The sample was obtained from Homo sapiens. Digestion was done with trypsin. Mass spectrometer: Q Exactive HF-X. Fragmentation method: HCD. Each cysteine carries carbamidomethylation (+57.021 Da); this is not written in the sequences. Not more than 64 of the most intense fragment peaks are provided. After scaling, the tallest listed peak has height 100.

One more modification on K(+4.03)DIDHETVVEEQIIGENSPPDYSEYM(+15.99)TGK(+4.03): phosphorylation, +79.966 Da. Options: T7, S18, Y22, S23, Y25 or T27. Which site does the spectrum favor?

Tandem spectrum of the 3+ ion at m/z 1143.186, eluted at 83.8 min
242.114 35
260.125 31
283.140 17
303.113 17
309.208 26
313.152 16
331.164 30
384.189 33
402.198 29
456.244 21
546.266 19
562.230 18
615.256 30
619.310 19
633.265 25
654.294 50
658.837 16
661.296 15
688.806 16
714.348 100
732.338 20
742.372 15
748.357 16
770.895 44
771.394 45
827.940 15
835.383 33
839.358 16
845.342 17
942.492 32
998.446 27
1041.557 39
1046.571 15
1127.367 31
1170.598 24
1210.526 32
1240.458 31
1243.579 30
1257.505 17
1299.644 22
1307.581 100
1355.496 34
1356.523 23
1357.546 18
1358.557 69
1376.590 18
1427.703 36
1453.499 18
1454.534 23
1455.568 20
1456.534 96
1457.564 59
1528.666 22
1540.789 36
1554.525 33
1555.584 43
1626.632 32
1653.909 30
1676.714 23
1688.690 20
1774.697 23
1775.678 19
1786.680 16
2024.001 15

The modification is assigned to S18: K(+4.03)DIDHETVVEEQIIGENS(+79.97)PPDYSEYM(+15.99)TGK(+4.03). A modification at S18 accounts for y11^2+ at 654.294, y10 at 1210.526 and y11 at 1307.581, whereas one at Y22 does not. The assignment to S18 agrees with y11^2+ at 654.294, y7 at 835.383 and y11 at 1307.581, while the assignment to S23 does not. y11^2+ at 654.294, y7 at 835.383 and y11 at 1307.581 will fit S18 but will not fit Y25.

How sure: firm, 99%
Identified fragments: 309.208 [y3] | 456.244 [y4] | 619.310 [y5] | 748.357 [y6] | 835.383 [y7] | 998.446 [y8] | 1210.526 [y10] | 1307.581 [y11] | 654.294 [y11^2+] | 1774.697 [y15] | 742.372 [b6] | 942.492 [b8] | 1041.557 [b9] | 1170.598 [b10] | 1299.644 [b11] | 1427.703 [b12] | 714.348 [b12^2+] | 1540.789 [b13] | 770.895 [b13^2+] | 1243.579 [y11-CH4SO] | 1376.590 [y12-H3PO4] | 1457.564 [y12-NH3] | 688.806 [y12-H3PO4^2+] | 1676.714 [y15-H3PO4] | 771.394 [b13^2+ M+1]